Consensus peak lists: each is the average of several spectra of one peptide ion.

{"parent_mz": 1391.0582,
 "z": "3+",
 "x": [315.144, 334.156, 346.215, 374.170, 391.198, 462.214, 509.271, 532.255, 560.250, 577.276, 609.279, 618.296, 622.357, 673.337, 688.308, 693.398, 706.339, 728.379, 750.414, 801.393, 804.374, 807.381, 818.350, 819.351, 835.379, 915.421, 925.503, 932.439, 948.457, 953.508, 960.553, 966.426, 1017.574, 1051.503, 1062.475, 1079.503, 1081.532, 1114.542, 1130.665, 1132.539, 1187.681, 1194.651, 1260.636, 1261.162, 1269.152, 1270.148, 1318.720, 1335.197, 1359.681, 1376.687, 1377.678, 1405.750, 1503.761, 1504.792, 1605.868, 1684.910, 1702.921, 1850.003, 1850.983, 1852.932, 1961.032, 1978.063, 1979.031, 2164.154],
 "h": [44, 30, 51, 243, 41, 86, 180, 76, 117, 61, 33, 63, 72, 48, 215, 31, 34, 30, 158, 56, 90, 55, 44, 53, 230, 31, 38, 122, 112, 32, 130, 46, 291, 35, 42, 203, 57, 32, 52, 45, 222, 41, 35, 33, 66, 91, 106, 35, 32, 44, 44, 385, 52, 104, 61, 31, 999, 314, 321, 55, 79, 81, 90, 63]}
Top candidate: AIEMAGIEKDQIGLIVVATTSATHAFPSAAC[Carbamidomethyl]QIQSMLGIK, 60%; or HANGEIATRAISMLAILTGNVGINGGNSGAREGSYSLPFVR, 10%
Another sequence also explains some of the peaks.
Annotation (best match): 925.503 [b9-H2O] | 1017.574 [y9] | 1261.162 [b25²⁺] | 1503.761 [y14] | 1605.868 [y31-H2O²⁺]

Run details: The sample analysed here came from Escherichia coli. Spectra were acquired by HCD fragmentation.